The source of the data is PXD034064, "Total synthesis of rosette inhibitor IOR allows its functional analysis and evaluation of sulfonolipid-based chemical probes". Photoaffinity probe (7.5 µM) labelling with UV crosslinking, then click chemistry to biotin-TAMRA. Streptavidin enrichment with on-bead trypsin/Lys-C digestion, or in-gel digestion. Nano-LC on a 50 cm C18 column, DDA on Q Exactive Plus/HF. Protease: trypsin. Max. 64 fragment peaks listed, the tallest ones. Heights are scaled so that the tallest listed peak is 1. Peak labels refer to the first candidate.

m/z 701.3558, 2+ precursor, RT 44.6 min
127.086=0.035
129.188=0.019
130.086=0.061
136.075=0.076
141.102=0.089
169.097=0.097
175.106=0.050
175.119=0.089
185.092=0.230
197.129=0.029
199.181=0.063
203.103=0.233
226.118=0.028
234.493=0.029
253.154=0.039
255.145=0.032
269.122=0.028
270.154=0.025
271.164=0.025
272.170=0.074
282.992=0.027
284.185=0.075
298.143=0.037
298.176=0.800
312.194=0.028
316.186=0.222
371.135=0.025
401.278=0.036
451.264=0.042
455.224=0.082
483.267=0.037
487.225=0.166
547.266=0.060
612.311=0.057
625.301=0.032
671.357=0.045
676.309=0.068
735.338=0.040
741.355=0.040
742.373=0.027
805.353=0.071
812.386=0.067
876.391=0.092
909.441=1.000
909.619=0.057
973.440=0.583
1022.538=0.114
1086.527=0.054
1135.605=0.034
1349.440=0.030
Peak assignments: y1 at 175.119, y2 at 272.170, y4 at 547.266, y5 at 676.309, y6 at 805.353, y7 at 876.391, y8 at 973.440, y8 2+ at 487.225, y9 at 1086.527, b2 at 203.103, b3 at 316.186, y2-NH3 at 255.145, y4-CH4SO at 483.267, y5-CH4SO at 612.311, y6-CH4SO at 741.355, y7-CH4SO at 812.386, y8-CH4SO at 909.441, y8-CH4SO 2+ at 455.224, y10-CH4SO at 1135.605, b2-H2O at 185.092, b3-H2O at 298.176, a2 at 175.106, internal PA-CO at 141.102, internal PA at 169.097
Top hit: TTILPAEEQM(ox)PR - 0.99
Formula: C59H100N16O21S | Monoisotopic mass: 1400.6970 Da | Intensity explained: 80% | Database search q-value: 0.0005